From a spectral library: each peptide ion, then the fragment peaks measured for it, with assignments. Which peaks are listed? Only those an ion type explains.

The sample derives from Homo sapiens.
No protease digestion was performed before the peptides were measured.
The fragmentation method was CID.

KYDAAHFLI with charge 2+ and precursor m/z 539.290
417.198=43 <b7^2+>
465.230=6 <b8-NH3^2+>
473.741=100 <b8^2+>
671.382=6 <y6>
686.324=21 <b6>
833.390=19 <b7>
946.477=5 <b8>
949.476=16 <y8>
Chance of being right: 99%

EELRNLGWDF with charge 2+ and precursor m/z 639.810
281.112=81 <y2>
359.134=36 <GWD internal>
490.751=14 <b8-H2O^2+>
524.214=32 <y4>
548.265=13 <b9-H2O^2+>
557.269=80 <b9^2+>
737.393=47 <b6-H2O>
755.403=44 <b6>
794.413=36 <b7-H2O>
812.425=16 <b7>
980.488=93 <b8-H2O>
998.500=100 <b8>
1020.518=10 <y8>
1095.524=30 <b9-H2O>
Chance of being right: 99%

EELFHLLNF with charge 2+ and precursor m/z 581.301
166.086=5 <y1>
241.081=3 <b2-H2O>
259.092=3 <b2>
262.117=6 <y2-H2O>
263.102=15 <y2-NH3>
280.128=53 <y2>
354.164=5 <b3-H2O>
393.214=4 <y3>
432.733=4 <b7-H2O^2+>
452.258=3 <y7^2+>
478.275=2 <HLLN internal>
489.753=8 <b8-H2O^2+>
490.247=9 <b8-NH3^2+>
498.759=16 <b8^2+>
501.232=5 <b4-H2O>
506.297=6 <y4>
519.243=1 <b4>
626.331=3 <y5-NH3>
638.291=5 <b5-H2O>
643.353=9 <y5>
656.302=3 <b5>
751.373=15 <b6-H2O>
769.386=4 <b6>
790.420=8 <y6>
864.459=100 <b7-H2O>
882.470=41 <b7>
903.506=9 <y7>
978.501=64 <b8-H2O>
979.493=60 <b8-NH3>
996.512=13 <b8>
Chance of being right: 99%